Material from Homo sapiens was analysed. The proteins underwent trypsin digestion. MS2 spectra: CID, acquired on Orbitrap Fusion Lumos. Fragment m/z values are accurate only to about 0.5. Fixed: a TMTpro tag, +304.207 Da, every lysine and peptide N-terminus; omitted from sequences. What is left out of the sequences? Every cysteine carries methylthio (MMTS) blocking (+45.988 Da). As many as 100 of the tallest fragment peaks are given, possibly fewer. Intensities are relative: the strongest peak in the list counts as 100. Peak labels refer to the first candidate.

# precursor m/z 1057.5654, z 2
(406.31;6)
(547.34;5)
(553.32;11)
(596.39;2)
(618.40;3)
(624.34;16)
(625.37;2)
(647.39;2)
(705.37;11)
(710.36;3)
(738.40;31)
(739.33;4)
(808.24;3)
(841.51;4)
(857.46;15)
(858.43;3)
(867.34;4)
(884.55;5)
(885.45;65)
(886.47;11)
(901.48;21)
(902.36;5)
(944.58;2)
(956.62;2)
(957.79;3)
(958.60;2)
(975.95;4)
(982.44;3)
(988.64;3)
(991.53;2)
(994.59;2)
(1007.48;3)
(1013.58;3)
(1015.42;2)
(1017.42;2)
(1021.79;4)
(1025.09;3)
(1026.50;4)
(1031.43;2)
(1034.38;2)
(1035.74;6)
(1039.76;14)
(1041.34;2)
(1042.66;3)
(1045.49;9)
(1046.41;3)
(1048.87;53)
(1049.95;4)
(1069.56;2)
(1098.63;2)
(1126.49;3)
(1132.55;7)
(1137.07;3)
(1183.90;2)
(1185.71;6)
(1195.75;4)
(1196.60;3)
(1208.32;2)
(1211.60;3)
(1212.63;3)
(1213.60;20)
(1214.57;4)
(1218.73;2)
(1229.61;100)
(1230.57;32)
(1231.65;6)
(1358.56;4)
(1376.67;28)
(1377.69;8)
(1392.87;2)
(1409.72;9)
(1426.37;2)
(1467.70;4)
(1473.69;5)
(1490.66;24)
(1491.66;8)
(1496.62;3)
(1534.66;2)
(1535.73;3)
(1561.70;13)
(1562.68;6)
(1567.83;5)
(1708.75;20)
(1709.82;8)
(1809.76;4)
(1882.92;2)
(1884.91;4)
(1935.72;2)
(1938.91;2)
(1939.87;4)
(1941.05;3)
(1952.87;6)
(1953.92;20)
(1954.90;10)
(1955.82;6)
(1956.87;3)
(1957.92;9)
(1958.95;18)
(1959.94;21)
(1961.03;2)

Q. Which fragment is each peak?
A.
- 406.31: b1+
- 547.34: y5+
- 553.32: b2+
- 596.39: a3+
- 618.40: y6+
- 624.34: b3+
- 625.37: b3+ isotope
- 705.37: y7+
- 710.36: a4+
- 738.40: b4+
- 739.33: b4+ isotope
- 857.46: a5+
- 867.34: b5-H2O+
- 884.55: y9-NH3+
- 885.45: b5+
- 886.47: b5+ isotope
- 901.48: y9+
- 902.36: y9+ isotope
- 982.44: b6+
- 988.64: y10+
- 1045.49: y11+
- 1046.41: y11+ isotope
- 1048.87: parent-H2O++
- 1069.56: b7+
- 1098.63: a8+
- 1126.49: b8+
- 1132.55: y12+
- 1211.60: y13-H2O+
- 1213.60: b9+
- 1214.57: b9+ isotope
- 1229.61: y13+
- 1230.57: y13+ isotope
- 1376.67: y14+
- 1377.69: y14+ isotope
- 1409.72: b11+
- 1473.69: y15-NH3+
- 1490.66: y15+
- 1491.66: y15+ isotope
- 1496.62: b12+
- 1561.70: y16+
- 1562.68: y16+ isotope
- 1567.83: b13+
- 1708.75: y17+
- 1709.82: y17+ isotope
- 1939.87: b17+
- 1941.05: b17+ isotope

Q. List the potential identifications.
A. TFANFPSGSPVSASTLAR (confidence 99%)

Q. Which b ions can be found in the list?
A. b1, b2, b3, b4, b5, b6, b7, b8, b9, b11, b12, b13 and b17.